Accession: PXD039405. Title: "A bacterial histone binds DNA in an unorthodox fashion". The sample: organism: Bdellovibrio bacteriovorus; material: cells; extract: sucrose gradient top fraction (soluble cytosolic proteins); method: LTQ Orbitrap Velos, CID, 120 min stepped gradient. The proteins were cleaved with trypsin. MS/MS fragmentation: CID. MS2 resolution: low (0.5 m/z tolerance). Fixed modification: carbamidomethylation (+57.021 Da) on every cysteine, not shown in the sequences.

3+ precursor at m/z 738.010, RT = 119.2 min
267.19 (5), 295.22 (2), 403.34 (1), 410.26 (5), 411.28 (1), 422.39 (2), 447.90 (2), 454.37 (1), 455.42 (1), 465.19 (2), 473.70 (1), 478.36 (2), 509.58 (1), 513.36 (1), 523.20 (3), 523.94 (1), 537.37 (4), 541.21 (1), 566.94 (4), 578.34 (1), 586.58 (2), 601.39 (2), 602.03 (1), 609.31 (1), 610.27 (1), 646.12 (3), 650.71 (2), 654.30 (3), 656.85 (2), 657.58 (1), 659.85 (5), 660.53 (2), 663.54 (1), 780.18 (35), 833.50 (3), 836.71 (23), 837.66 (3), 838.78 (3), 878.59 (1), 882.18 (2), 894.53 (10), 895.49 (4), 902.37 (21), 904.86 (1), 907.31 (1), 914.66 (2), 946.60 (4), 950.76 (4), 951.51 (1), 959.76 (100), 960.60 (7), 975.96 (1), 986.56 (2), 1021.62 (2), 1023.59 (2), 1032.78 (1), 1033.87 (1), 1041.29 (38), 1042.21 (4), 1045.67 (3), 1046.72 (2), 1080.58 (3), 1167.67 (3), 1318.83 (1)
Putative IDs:
  MYDMIVEEGTETYLDFKK (confidence 0.50)
  MYDMIVEEGTETYIDFKK (confidence 0.50)
The sequence fits with Ile and with Leu.
Measured neutral mass: 2211.008 Da
Annotated peaks, assuming the first:
a2 267.19
b2 295.22
b3 410.26
b3+i 411.28
y3 422.39
b4-H2O 523.20
y4 537.37
b5 654.30
y13(2+) 780.18
y14(2+) 836.71
y15(2+) 902.37
y7 914.66
y16(2+) 959.76
y17(2+) 1041.29